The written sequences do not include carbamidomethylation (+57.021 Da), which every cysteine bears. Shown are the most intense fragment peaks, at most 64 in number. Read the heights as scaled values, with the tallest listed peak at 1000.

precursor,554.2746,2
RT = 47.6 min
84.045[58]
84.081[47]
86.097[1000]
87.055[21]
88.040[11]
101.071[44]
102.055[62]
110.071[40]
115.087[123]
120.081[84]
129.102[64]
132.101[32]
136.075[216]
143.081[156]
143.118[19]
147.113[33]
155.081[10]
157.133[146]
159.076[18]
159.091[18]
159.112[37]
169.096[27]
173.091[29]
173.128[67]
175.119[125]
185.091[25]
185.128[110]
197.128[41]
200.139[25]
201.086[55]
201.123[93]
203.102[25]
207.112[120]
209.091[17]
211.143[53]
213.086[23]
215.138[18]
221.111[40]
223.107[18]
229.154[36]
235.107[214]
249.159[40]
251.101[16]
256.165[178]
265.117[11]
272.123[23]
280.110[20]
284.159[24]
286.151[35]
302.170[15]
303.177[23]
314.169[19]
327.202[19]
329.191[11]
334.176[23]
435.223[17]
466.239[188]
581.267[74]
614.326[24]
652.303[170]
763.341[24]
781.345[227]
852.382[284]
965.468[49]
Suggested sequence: AALAEADYQR
Match confidence: firm
Modified residues: none | Calculated monoisotopic mass: 1106.5356 Da | Share of listed intensity explained: 70% | Order not fixed by the main ion series: none
Peak labels: 86.097 is L/I immonium | 852.382 is y7 | 781.345 is y6 | 136.075 is Y immonium | 466.239 is y3 | 256.165 is b3 | 652.303 is y5 | 143.081 is b2 | 157.133 is internal AL-CO | 175.119 is y1 | 115.087 is a2 | 185.128 is internal AL | 581.267 is y4 | 102.055 is E immonium | 84.045 is E-H2O immonium | 201.086 is internal AE | 965.468 is y8 | 101.071 is Q immonium | 286.151 is y2-NH3 | 173.091 is internal AE-CO | 763.341 is y6-H2O | 272.123 is internal AEA | 303.177 is y2 | 314.169 is internal LAE | 327.202 is b4 | 88.040 is D immonium

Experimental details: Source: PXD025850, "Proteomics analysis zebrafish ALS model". Sample: Danio rerio. The sample: material: whole larvae; time: 6 days post fertilization. The digest was prepared with trypsin. Note that the instrument was Q Exactive.